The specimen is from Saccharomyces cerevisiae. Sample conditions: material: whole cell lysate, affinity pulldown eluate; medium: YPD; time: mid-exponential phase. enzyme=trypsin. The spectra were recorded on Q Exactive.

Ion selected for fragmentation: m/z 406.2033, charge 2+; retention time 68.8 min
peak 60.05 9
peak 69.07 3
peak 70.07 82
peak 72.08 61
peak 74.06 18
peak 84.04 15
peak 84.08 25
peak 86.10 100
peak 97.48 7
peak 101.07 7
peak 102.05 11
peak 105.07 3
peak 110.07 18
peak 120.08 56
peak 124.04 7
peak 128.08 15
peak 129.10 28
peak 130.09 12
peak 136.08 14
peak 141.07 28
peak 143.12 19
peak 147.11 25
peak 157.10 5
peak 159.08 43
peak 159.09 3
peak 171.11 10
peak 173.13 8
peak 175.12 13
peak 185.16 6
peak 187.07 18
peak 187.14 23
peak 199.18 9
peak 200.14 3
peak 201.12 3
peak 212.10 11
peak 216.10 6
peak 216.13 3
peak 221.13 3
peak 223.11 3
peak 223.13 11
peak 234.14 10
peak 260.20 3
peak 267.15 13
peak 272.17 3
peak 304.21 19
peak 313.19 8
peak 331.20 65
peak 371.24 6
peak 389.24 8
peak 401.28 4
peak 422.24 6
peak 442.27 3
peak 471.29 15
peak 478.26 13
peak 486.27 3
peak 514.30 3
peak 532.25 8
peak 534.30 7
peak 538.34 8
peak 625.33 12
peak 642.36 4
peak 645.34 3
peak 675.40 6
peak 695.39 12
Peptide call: GEFFPSK
Assignment confidence: 99%
PTMs: none | Elemental formula: C39H54N8O11 | Monoisotopic mass: 810.3912 Da | Explained intensity: 44% | Source protein: DNA polymerase epsilon catalytic subunit A (POL2, P21951) | Residues: 687-693 | Taxon: Saccharomyces cerevisiae | Measured neutral mass: 810.392 Da
Fragment annotation:
60.05 immonium S
70.07 immonium P
84.04 immonium E-H2O
84.08 immonium K-NH3
102.05 immonium E
120.08 immonium F
129.10 y1-H2O
130.09 y1-NH3
147.11 y1
159.08 a2
187.07 b2
216.13 y2-H2O
234.14 y2
313.19 y3-H2O
331.20 y3
478.26 y4
625.33 y5